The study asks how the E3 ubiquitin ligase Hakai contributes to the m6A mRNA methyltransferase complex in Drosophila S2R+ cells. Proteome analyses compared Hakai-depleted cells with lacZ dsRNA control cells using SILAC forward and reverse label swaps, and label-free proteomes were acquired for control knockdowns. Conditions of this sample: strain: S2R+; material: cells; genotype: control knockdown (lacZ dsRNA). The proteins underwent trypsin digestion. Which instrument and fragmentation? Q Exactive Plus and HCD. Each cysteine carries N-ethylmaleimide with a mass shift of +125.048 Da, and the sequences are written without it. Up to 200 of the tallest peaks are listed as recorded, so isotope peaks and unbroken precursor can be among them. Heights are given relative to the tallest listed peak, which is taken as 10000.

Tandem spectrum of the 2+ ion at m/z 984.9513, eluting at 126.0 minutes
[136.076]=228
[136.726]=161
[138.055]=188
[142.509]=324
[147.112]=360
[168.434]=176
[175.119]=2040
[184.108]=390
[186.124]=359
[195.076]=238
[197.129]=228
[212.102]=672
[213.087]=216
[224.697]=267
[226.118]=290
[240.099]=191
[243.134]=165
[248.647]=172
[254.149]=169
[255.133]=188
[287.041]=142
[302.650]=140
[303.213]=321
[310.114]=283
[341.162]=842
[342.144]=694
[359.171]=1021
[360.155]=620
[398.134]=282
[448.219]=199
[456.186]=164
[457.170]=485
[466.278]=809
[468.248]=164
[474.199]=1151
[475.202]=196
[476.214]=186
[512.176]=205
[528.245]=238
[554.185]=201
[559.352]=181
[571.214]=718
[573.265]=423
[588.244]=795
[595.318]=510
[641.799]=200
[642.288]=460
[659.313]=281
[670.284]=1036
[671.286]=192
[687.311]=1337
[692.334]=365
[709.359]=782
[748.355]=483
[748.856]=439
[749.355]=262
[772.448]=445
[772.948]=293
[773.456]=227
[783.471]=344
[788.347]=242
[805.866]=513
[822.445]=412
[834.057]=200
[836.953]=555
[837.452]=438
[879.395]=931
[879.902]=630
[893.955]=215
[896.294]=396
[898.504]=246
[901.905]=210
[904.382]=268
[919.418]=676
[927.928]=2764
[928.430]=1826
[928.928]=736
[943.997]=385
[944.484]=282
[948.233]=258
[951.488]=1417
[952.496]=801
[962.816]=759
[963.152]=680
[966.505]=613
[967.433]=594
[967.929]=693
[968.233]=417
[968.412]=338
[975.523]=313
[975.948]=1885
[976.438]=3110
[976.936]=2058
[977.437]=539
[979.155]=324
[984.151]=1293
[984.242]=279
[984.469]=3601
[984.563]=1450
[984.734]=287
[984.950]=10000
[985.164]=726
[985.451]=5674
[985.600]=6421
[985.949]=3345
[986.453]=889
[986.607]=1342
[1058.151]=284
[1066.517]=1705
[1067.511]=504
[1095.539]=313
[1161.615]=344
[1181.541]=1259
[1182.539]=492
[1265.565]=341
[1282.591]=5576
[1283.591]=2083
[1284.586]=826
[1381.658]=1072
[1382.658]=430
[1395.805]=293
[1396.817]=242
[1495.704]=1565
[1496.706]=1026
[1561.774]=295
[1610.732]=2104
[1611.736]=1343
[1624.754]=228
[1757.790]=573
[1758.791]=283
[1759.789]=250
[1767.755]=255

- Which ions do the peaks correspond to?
  * 175.119 = y1
* 303.213 = y2
* 466.278 = y3
* 595.318 = y4
* 709.359 = y5
* 822.445 = y6
* 951.488 = y7
* 1066.517 = y8
* 1181.541 = y9
* 1282.591 = y10
* 641.799 = y10(2+)
* 1381.658 = y11
* 1495.704 = y12
* 748.355 = y12(2+)
* 1610.732 = y13
* 805.866 = y13(2+)
* 1757.790 = y14
* 879.395 = y14(2+)
* 927.928 = y15(2+)
* 212.102 = b2
* 359.171 = b3
* 474.199 = b4
* 588.244 = b5
* 687.311 = b6
* 788.347 = b7
* 692.334 = y5-NH3
* 1265.565 = y10-NH3
* 919.418 = y15-NH3(2+)
* 195.076 = b2-NH3
* 341.162 = b3-H2O
* 342.144 = b3-NH3
* 456.186 = b4-H2O
* 457.170 = b4-NH3
* 571.214 = b5-NH3
* 670.284 = b6-NH3
* 184.108 = a2
* 659.313 = a6
* 975.948 = p-H2O(2+)
* 976.438 = p-NH3(2+)
* 984.950 = p(2+)
* 243.134 = internal EL
* 360.155 = internal PFD
* 476.214 = internal FDNV
* 573.265 = internal PFDNV
* 136.076 = immonium Y
* 475.202 = b4 13C
* 671.286 = b6-NH3 13C
* 748.856 = y12(2+) 13C
* 749.355 = y12(2+) 13C2
* 879.902 = y14(2+) 13C
* 928.430 = y15(2+) 13C
* 928.928 = y15(2+) 13C2
* 952.496 = y7 13C
* 976.936 = p-NH3(2+) 13C
* 977.437 = p-NH3(2+) 13C2
* 985.451 = p(2+) 13C
* 985.949 = p(2+) 13C2
* 986.453 = p(2+) 13C3
* 1067.511 = y8 13C
* 1182.539 = y9 13C
* 1283.591 = y10 13C
* 1284.586 = y10 13C2
* 1382.658 = y11 13C
* 1496.706 = y12 13C
* 1611.736 = y13 13C
* 1758.791 = y14 13C
* 1759.789 = y14 13C2

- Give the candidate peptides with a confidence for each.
  NPFDNVTDDELNEYKR, 99%

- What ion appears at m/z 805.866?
  The peak at m/z 805.866 comes from y13(2+), that is, the last 13 residues (DNVTDDELNEYKR), charge 2+.